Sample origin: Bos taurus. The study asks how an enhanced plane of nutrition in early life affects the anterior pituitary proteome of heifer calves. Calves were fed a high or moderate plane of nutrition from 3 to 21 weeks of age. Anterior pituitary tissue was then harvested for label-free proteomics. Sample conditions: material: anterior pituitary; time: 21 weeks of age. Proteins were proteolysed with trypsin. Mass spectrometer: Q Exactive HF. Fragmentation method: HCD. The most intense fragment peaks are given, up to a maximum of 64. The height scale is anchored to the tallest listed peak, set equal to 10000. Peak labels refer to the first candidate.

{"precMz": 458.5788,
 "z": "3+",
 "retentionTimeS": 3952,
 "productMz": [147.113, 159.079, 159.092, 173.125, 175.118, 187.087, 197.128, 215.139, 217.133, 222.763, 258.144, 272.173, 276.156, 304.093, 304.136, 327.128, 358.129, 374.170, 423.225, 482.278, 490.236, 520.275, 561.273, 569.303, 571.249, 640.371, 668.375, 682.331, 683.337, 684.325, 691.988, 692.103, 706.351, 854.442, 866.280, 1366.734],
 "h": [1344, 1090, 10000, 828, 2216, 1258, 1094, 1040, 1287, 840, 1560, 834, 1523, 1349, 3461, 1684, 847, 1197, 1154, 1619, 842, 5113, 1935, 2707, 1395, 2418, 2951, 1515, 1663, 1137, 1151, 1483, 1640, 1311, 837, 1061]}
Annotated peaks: 147.113 -> y1+; 159.092 -> immonium W; 175.118 -> b3-H2O++; 258.144 -> y2-H2O+; 276.156 -> y2+; 374.170 -> internal PFE; 423.225 -> y3+; 482.278 -> b4+; 520.275 -> y4+; 569.303 -> b5+; 668.375 -> b6+; 706.351 -> y5+; 854.442 -> b7+
Match: PRIDSVWPFEK
Match probability: 99%
Mods: none
Elemental formula: C65H96N16O17
Calculated monoisotopic mass: 1372.7139 Da
Source protein: Synaptic vesicle membrane protein VAT-1 homolog (VAT1, F1MUP9)
Taxon: Bos taurus
Neutral mass: 1372.715 Da
Residues the ladder does not order: P1-D4